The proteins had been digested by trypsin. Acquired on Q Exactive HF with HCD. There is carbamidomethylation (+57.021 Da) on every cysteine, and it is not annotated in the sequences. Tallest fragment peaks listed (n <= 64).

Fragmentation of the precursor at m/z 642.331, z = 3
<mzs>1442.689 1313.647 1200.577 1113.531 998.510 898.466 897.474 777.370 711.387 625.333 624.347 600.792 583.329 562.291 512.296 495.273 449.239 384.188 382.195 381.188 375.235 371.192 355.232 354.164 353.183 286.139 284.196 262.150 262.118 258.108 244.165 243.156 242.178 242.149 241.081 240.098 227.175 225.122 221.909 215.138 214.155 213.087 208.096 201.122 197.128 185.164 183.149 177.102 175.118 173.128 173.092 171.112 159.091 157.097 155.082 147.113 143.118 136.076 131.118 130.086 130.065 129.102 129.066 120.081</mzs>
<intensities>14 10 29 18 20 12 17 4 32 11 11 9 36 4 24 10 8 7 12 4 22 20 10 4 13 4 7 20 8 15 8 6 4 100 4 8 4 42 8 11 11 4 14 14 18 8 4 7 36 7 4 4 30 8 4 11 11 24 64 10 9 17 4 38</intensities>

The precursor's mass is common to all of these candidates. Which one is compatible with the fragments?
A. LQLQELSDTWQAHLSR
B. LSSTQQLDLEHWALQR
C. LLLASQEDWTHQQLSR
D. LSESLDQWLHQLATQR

Answer A: LQLQELSDTWQAHLSR.

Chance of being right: 0.99
Assigned peaks:
Imm-W	159.091
internal LS-CO	173.128
y1	175.118
internal LS	201.122
a2	214.155
b2-NH3	225.122
internal QE-H2O	240.098
b2	242.149
internal QE	258.108
y2	262.150
internal LQE-H2O	353.183
b3	355.232
internal LQE	371.192
y3	375.235
y7 2+	449.239
y4-NH3	495.273
y4	512.296
y5	583.329
y10 2+	600.792
y6	711.387
y13-NH3 2+	777.370
y7	897.474
y8	998.510
y9	1113.531
y10	1200.577
y11	1313.647
y12	1442.689